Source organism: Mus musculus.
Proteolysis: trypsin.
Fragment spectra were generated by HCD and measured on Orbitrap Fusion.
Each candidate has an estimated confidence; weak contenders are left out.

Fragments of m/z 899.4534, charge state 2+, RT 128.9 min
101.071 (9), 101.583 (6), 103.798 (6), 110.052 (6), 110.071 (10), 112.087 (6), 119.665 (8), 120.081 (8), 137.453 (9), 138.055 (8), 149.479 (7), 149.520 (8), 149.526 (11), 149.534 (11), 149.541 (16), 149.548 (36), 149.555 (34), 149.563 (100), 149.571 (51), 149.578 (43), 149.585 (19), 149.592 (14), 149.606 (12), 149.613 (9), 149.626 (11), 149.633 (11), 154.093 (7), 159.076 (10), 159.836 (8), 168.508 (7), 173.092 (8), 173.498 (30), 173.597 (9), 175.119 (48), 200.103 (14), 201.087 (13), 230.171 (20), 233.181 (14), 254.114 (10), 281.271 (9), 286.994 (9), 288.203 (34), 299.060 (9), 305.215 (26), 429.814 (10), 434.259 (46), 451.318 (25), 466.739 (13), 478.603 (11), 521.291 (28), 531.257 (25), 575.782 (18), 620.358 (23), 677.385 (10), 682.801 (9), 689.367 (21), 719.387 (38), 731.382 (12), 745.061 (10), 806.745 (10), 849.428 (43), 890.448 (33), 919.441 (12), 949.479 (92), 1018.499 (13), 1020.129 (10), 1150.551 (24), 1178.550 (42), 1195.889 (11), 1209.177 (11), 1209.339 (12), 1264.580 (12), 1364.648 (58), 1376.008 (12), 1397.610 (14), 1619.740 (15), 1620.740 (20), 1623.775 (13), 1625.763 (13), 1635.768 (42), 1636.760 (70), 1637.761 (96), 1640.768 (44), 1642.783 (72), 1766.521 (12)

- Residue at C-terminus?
  It is arginine (R).

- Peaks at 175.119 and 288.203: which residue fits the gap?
  The gap is 113.084, which matches leucine or isoleucine (L/I), residue mass 113.084.

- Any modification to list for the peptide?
  Yes, the peptide is modified: a TMTpro tag on the N-terminus.

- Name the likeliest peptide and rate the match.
  (+304.21)-ESVGGDTEAMASALR
How sure: confident, 99%
Other contenders: none

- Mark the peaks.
  949.479 is y9 | 1364.648 is y14 | 175.119 is y1 | 434.259 is b1 | 849.428 is b6 | 1178.550 is y12 | 719.387 is y7 | 288.203 is y2 | 890.448 is prec-H2O++ | 521.291 is b2 | 305.215 is tag ion | 1150.551 is b9 | 620.358 is b3 | 1623.775 is b14 | 677.385 is b4 | 112.087 is R-NH3 immonium

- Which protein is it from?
  Mannose-6-phosphate isomerase (Mpi, Q924M7), residues 181 to 195.